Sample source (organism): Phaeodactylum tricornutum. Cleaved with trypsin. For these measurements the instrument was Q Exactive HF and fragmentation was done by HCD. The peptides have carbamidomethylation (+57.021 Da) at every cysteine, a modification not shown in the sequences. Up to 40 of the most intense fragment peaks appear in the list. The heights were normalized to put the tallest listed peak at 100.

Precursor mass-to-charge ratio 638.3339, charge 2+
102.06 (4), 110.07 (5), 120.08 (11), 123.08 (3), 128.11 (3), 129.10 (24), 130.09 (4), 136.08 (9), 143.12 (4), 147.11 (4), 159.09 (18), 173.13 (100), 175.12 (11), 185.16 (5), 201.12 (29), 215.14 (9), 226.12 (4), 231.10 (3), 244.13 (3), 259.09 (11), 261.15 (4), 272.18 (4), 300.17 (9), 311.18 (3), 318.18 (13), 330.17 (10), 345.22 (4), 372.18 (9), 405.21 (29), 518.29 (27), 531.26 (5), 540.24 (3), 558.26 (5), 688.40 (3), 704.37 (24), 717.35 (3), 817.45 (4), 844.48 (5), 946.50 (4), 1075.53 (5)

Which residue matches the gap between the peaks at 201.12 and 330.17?
The observed gap, 129.05, agrees with the residue mass of glutamate (E), 129.04.

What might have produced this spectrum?
1) SLEELWLSGNK 0.99

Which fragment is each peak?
{"a2": 173.13, "y4": 405.21, "b2": 201.12, "y5": 518.29, "y1-H2O": 129.10, "y6": 704.37, "immonium W": 159.09, "y3": 318.18, "int EE": 259.09, "b3": 330.17, "int LW": 300.17, "int LEE": 372.18, "y9": 1075.53, "y7": 817.45, "int LW-CO": 272.18, "y2": 261.15, "y8": 946.50, "y1": 147.11, "y1-NH3": 130.09, "immonium E": 102.06, "int EE-CO": 231.10, "y2-NH3": 244.13}

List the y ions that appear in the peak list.
y1, y2, y3, y4, y5, y6, y7, y8 and y9.

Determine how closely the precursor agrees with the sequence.
Taking 638.3326 as the calculated m/z, the error equals +2.0 ppm.

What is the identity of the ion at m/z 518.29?
The signal at m/z 518.29 is annotated y5: the last 5 residues (LSGNK), charge 1+.